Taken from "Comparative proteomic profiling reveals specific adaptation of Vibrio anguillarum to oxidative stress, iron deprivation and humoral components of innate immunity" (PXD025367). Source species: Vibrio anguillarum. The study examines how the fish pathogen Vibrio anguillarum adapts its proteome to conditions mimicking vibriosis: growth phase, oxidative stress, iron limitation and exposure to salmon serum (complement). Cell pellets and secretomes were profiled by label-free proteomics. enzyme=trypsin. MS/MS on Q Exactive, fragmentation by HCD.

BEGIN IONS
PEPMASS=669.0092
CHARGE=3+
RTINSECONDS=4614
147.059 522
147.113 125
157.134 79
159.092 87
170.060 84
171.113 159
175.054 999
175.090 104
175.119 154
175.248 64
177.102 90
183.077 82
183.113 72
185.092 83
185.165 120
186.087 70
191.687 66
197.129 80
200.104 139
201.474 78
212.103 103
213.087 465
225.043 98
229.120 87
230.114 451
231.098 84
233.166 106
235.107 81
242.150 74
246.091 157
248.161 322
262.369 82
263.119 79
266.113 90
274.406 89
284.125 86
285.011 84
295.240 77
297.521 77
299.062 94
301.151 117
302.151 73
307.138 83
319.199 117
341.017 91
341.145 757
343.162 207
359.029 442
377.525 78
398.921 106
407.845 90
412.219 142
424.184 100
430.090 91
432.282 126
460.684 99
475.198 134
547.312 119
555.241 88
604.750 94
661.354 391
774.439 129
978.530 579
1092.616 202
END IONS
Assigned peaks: 147.113 y1 +K | 248.161 y2 +T | 319.199 y3 +A | 432.282 y4 +L | 547.312 y5 +D | 661.354 y6 +N | 774.439 y7 +L | 978.530 y9 +GF | 175.054 b1 +[Carbamyl]-M | 246.091 b2 +A | 475.198 b4 +QT | 147.059 a1 | 301.151 internal AQT | 341.145 internal PDQ | 343.162 internal DQV
Proposed peptide: [Carbamyl]-MAQTPDQVLGFLNDLATK 90%
Calculated monoisotopic mass: 2003.9986 Da
Precursor mass error: +3.6 ppm
Cleavages seen: 11 of 17
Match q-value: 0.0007
Measured neutral mass: 2004.006 Da
Stretches of unproven order: Q3-T4, P5-L9, G10-F11